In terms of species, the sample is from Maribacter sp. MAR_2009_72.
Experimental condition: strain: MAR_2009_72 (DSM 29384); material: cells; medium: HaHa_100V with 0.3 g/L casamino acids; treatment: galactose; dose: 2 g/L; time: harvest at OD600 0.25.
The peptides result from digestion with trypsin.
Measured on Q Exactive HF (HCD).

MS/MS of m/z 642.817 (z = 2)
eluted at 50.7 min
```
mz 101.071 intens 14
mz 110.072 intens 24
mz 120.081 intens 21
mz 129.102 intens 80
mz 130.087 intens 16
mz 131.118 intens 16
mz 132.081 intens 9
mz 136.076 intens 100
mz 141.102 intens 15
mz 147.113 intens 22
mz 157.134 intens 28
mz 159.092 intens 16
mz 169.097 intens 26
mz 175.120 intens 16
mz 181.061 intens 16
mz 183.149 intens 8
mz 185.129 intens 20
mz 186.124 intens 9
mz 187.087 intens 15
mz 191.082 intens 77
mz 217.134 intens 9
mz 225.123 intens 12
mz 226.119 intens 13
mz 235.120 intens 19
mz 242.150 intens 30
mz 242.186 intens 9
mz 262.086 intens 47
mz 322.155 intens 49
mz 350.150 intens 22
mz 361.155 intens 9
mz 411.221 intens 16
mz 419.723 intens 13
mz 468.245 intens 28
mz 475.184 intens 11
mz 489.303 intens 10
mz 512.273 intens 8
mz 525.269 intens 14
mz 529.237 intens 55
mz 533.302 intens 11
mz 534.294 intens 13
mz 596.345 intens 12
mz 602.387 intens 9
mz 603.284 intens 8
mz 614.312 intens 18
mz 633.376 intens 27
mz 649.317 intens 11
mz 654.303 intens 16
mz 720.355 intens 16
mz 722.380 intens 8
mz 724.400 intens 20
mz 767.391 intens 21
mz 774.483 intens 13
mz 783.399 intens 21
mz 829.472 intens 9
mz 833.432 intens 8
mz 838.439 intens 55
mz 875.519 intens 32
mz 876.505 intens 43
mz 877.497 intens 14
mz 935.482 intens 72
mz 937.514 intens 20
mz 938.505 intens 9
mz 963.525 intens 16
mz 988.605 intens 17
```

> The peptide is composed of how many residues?
It contains 10 residues.

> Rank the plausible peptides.
YWPAIETYNK
Confidence: 0.99

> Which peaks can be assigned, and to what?
136.076: Imm-Y, 129.102: y1-H2O, 935.482: y8, 838.439: y7, 322.155: a2, 468.245: y8++, 350.150: b2, 147.113: y1, 767.391: y6, 411.221: int(PAIE), 654.303: y5, 159.092: Imm-W, 130.087: y1-NH3, 525.269: y4, 419.723: y7++, 512.273: int(PAIET)

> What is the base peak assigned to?
m/z 136.076 is due to Imm-Y, that is, the immonium ion of tyrosine.

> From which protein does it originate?
Tetratricopeptide repeat-containing protein (SAMN05192545_2465, A0ABY0UNW4, Maribacter dokdonensis), residues 555 to 564 (other genes whose proteins hold it: 2).

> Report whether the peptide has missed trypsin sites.
None were missed.